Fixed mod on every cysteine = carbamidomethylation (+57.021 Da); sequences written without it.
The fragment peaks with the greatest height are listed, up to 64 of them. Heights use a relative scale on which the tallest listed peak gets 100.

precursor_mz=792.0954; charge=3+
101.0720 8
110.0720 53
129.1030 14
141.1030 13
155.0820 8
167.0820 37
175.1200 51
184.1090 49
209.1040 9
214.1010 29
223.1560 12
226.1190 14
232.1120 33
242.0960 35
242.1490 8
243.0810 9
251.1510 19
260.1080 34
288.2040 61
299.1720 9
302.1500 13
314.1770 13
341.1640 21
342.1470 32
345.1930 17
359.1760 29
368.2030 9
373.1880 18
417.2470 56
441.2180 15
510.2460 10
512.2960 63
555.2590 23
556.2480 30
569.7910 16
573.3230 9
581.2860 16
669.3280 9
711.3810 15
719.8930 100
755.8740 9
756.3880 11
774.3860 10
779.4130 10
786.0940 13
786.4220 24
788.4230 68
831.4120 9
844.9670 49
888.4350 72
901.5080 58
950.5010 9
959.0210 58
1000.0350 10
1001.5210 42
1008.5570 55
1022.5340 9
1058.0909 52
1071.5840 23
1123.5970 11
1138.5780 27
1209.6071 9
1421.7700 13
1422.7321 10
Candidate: QMVVDILHPNRPNISKDELR
Reliability: 99%
Close rivals: none
Calculated mass: 2373.2587 Da | Cleavages seen: 11 of 19 | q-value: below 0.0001 | Protein: 40S ribosomal protein S24 (NCU07182, Q1K5V9) | Location: 25-44 | Measured neutral mass: 2373.264 Da
Fragment matches:
* 101.0720 = a1
* 110.0720 = imm H
* 175.1200 = y1
* 223.1560 = int LH-CO
* 232.1120 = a2
* 242.0960 = b2-H2O
* 243.0810 = b2-NH3
* 251.1510 = int LH
* 260.1080 = b2
* 288.2040 = y2
* 341.1640 = b3-H2O
* 342.1470 = b3-NH3
* 359.1760 = b3
* 368.2030 = int PNR
* 417.2470 = y3
* 441.2180 = b4-NH3
* 555.2590 = b5-H2O
* 556.2480 = b5-NH3
* 669.3280 = b6-NH3
* 711.3810 = y12-NH3^2
* 719.8930 = y12^2
* 779.4130 = y13-H2O^2
* 786.0940 = parent-H2O^3
* 786.4220 = parent-NH3^3
* 788.4230 = y13^2
* 844.9670 = y14^2
* 901.5080 = y15^2
* 950.5010 = y16-NH3^2
* 959.0210 = y16^2
* 1000.0350 = y17-NH3^2
* 1008.5570 = y17^2
* 1058.0909 = y18^2
* 1071.5840 = y9

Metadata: The sample under study is from Neurospora crassa. Recorded for this sample: strain: FGSC 2489; genotype: wild type; medium: Vogel's salts, pre-grown on 2% sucrose; treatment: D-xylose; dose: 2 mM; time: 2 minute. Proteins were subjected to digestion with trypsin. Analysis was carried out on Q Exactive.